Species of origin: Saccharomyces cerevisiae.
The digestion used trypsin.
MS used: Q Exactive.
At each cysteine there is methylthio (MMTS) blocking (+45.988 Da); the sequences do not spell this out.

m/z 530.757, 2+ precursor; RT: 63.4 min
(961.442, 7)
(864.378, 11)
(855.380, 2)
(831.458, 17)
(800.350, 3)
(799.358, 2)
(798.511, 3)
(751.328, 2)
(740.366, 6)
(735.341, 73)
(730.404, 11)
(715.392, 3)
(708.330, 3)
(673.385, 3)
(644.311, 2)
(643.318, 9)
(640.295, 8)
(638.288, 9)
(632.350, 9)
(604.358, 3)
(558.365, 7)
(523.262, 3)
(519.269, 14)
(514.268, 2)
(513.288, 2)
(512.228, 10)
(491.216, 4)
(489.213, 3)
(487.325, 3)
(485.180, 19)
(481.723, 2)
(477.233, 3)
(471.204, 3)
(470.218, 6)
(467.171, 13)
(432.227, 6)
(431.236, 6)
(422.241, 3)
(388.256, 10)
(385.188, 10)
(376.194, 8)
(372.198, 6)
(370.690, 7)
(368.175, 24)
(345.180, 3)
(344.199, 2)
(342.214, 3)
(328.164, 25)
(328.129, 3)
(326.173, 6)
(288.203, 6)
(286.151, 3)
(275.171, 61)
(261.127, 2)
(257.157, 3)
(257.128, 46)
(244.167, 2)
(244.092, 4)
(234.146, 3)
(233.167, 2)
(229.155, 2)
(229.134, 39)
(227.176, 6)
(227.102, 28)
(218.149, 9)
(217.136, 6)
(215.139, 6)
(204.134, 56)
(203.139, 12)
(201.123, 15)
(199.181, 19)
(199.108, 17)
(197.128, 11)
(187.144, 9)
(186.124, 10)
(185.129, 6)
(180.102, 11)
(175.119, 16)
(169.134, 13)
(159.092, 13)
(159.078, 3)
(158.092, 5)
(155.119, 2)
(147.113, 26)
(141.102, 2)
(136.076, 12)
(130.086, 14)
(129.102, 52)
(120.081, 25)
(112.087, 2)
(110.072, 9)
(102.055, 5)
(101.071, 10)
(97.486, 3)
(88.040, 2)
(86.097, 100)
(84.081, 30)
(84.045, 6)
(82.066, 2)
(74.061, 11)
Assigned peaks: y1 +R = 175.12, y3 +NS = 376.19, y4 +D = 491.22, y5 +F = 638.29, y6 +P = 735.34, y6(2+) = 368.18, y7 +E = 864.38, y8 +P = 961.44, b2 +VP = 197.13, b3 +E = 326.17, b7 = 799.36, y1-NH3 = 158.09, a2 = 169.13, imm. E-H2O = 84.05, imm. D = 88.04, imm. E = 102.06, imm. R-NH3 = 112.09, imm. F = 120.08
Best match: VPEPFDNSR
Conf.: 0.99
PTMs: none | Chemical formula: C46H69N13O16 | Explained intensity: 20% | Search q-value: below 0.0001 | Protein: Serine/threonine-protein kinase RIO2 (RIO2, P40160) | Location: 176-184 | Measured neutral mass: 1059.499 Da | Order not shown by the fragments: none